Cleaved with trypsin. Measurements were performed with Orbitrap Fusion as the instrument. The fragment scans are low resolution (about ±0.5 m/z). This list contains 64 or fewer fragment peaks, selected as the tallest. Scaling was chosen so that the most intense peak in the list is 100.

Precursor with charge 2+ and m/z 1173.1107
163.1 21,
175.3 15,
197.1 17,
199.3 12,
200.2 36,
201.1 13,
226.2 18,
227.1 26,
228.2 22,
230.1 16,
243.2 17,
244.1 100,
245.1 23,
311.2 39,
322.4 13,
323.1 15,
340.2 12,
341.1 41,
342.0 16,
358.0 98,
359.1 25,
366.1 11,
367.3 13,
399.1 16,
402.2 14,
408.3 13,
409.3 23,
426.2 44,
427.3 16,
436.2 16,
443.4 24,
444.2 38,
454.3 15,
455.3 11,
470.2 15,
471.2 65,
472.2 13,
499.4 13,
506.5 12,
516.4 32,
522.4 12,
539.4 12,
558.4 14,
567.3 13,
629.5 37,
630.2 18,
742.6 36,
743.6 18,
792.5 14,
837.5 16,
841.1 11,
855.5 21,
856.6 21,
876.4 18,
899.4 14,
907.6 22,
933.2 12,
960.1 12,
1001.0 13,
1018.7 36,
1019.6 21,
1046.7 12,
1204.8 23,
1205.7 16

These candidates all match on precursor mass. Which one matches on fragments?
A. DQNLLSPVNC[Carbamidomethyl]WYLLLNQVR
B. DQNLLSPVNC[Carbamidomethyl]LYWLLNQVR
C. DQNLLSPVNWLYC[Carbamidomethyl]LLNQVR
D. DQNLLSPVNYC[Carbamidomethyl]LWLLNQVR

Chosen: A (DQNLLSPVNC[Carbamidomethyl]WYLLLNQVR). Count the b and y ions that match: 12 for A, 10 for B, 9 for C and 9 for D.

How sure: firm
Assignments:
mz,ion
244.1,b2
358.0,b3
471.2,b4
341.1,b3-NH3
629.5,y5
742.6,y6
1018.7,y8
516.4,y4
227.1,b2-NH3
359.1,b3 iso1
443.4,a4
1204.8,y9
1019.6,y8 iso1
855.5,y7
743.6,y6 iso1
226.2,b2-H2O
1205.7,y9 iso1
175.3,y1
454.3,b4-NH3
402.2,y3
567.3,b5-NH3
472.2,b4 iso1
340.2,b3-H2O